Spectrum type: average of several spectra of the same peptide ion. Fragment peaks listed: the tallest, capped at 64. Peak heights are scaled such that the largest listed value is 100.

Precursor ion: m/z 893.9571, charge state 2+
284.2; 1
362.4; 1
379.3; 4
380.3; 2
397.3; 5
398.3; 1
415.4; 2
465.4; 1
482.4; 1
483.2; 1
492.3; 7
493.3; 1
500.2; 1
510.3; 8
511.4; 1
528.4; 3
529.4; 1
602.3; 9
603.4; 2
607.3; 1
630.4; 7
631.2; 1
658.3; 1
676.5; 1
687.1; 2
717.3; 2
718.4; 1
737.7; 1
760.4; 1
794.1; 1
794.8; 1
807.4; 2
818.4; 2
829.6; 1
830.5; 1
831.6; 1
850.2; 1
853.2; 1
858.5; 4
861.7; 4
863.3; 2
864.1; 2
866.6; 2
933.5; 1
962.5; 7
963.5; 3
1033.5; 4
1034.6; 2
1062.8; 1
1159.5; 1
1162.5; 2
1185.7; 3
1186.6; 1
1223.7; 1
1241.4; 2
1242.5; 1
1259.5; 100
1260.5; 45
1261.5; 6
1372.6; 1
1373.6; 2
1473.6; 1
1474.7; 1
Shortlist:
  LSITIPEAGSTDPETQK, probability 0.99
Mods: none; Chemical formula: C76H127N19O30; Share of listed intensity explained: 72%; Bond coverage: 4 of 16; Protein: Hsp90 co-chaperone Cdc37 (cdc37, O94740); Location: 382-398; Protein's organism: Schizosaccharomyces pombe; Order not shown by the fragments: L1-I5, P6-E7, G9-D12, P13-K17
Ions assigned:
397.3  b4-H2O
398.3  b4-H2O 13C
510.3  b5-H2O
511.4  b5-H2O 13C
528.4  b5
529.4  b5 13C
602.3  y5
603.4  y5 13C
630.4  y12++
962.5  y9
963.5  y9 13C
1033.5  y10
1034.6  y10 13C
1185.7  b12
1186.6  b12 13C
1259.5  y12
1260.5  y12 13C

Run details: In terms of species, the sample is from Schizosaccharomyces pombe. Ion dissociation was performed by CID. Fragment masses are of low resolution, good to about 0.5 m/z.